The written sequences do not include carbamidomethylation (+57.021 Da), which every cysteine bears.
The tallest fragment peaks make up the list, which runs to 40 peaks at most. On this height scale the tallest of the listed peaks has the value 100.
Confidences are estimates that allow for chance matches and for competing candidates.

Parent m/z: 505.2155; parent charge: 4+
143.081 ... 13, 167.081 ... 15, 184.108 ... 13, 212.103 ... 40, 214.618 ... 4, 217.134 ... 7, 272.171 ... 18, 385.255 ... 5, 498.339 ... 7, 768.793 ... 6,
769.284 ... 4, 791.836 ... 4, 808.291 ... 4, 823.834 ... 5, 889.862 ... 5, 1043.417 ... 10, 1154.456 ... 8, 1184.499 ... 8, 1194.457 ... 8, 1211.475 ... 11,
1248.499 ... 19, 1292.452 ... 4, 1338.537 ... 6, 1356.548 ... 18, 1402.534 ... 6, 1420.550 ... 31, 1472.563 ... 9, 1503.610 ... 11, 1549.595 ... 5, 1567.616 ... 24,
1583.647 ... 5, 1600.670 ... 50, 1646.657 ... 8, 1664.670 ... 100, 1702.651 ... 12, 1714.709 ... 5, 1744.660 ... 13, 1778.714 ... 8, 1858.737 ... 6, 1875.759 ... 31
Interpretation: AAPNPFGDAFQGPEM[Oxidation]WTK with a calcium ion in place of two protons (+37.947 Da) (unlocalised) (0.35)
Observed mass: 2016.833 Da
Fragment assignments: 1420.550 y12, 1567.616 y13, 1664.670 y14, 1778.714 y15, 889.862 y15^2+, 1875.759 y16, 143.081 b2, 808.291 b8, 1154.456 b11, 1211.475 b12, 1356.548 y12-64, 1402.534 y12-18, 1503.610 y13-64, 1549.595 y13-18, 1600.670 y14-64, 1646.657 y14-18, 823.834 y14-18^2+, 1714.709 y15-64, 1858.737 y16-17, 1194.457 b12-17, 184.108 int. PN-28, 212.103 int. PN

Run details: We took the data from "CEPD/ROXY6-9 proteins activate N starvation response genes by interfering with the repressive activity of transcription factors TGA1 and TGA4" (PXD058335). Material from Arabidopsis thaliana was analysed. Sample conditions: strain: Col-0; material: root; treatment: biotin 150 µM, 1 h; extract: streptavidin pull-down of biotinylated proteins. The digest was prepared with trypsin. Analysis was carried out on Q Exactive HF. Multiply charged fragments may be listed at their singly charged m/z, since the data were charge-deconvoluted.